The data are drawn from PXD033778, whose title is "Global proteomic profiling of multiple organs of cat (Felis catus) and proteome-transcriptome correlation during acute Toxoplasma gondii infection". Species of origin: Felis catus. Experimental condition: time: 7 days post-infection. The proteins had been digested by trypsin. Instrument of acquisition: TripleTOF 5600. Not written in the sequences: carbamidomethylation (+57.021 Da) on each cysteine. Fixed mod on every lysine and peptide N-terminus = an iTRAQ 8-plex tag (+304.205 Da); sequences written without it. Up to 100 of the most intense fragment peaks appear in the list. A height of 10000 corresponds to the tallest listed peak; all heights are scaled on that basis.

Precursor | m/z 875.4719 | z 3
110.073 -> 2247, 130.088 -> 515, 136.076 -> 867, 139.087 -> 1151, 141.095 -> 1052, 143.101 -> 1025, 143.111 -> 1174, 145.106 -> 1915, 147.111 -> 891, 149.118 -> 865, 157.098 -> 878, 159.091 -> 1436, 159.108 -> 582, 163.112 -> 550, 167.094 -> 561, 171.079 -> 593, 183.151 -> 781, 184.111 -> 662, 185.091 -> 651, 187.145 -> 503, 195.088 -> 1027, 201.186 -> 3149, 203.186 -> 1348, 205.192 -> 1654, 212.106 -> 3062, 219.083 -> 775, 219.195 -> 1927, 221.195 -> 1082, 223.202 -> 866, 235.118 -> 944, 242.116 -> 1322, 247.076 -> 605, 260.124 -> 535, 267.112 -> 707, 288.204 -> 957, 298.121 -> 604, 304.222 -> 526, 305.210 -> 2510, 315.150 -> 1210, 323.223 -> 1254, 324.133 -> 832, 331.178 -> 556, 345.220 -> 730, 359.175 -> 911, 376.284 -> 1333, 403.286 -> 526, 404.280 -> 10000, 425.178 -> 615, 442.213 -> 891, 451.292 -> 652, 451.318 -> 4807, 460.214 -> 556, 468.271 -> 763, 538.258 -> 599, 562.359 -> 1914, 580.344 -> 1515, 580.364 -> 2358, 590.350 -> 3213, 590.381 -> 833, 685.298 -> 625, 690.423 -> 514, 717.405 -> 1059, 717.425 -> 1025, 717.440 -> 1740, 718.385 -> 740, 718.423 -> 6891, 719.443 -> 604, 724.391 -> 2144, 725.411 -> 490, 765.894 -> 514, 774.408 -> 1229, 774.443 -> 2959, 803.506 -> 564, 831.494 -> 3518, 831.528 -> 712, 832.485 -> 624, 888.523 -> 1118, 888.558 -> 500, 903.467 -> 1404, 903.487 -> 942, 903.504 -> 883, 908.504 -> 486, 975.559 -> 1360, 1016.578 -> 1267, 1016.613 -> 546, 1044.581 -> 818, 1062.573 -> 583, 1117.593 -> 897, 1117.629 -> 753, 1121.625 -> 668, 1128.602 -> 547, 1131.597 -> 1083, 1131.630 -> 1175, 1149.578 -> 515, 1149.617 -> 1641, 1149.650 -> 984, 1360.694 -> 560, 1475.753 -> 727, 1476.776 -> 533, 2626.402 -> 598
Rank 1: VWQLGSSSPNFTLEGHEK
Posterior probability: 99%
Could also be: none in contention
PTMs: only the fixed ones | Molecular formula: C104[13C]14H182N30[15N]2O35 | Calculated mass: 2623.3856 Da | Error: +3.2 ppm | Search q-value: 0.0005 | Observed mass: 2623.394 Da
Peak identities: {"110.073": "imm. H", "157.098": "int(SP-CO)", "159.091": "imm. W", "167.094": "int(GH-CO)", "185.091": "int(SP)", "195.088": "int(GH)", "305.210": "cleaved tag", "376.284": "a1", "404.280": "b1", "451.318": "y1", "562.359": "a2", "580.364": "y2", "590.350": "b2", "690.423": "a3", "717.425": "y3", "718.423": "b3", "774.443": "y4", "803.506": "a4", "831.494": "b4", "888.523": "b5", "903.487": "y5", "975.559": "b6", "1016.578": "y6", "1044.581": "b7-H2O", "1062.573": "b7", "1117.629": "y7", "1121.625": "a8", "1131.597": "b8-H2O", "1149.617": "b8", "1360.694": "b10", "1475.753": "y10"}